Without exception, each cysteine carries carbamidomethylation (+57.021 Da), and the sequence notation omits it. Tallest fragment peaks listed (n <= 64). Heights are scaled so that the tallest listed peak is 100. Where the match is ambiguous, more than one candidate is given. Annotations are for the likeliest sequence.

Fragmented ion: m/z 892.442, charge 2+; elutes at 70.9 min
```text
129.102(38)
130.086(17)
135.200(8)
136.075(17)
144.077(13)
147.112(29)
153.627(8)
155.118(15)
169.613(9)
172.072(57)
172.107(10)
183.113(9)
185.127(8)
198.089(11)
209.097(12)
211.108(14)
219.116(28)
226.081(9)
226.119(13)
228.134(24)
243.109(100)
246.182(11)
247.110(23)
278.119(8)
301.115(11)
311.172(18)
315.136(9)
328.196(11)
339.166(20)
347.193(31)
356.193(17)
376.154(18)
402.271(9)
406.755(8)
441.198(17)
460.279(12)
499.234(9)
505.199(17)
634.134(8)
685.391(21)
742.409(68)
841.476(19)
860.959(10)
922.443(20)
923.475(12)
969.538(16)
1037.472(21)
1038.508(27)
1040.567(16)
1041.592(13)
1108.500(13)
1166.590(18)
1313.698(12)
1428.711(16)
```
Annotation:
- 147.112: y1
- 246.182: y2
- 923.475: y8
- 1038.508: y9
- 1166.590: y10
- 247.110: b2
- 376.154: b3
- 505.199: b4
- 129.102: y1-H2O
- 130.086: y1-NH3
- 183.113: b2-CH4SO
- 441.198: b4-CH4SO
- 219.116: a2
Matches:
1) M[Oxidation]VEEIKDINFSESVK | 99%
PTMs: oxidation on M1 | Theoretical neutral mass: 1782.8710 Da | Intensity explained: 26% | Cleavages seen: 8 of 14 | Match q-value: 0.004 | Precursor neutral mass: 1782.869 Da | Order taken from the database: M1-V2, I8-S13

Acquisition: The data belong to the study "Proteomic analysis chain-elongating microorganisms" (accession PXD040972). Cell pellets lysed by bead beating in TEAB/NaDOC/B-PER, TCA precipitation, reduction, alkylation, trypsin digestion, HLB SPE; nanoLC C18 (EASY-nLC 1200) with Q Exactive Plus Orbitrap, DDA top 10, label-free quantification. The peptides come from proteins digested with trypsin. Tandem mass spectra were obtained by HCD.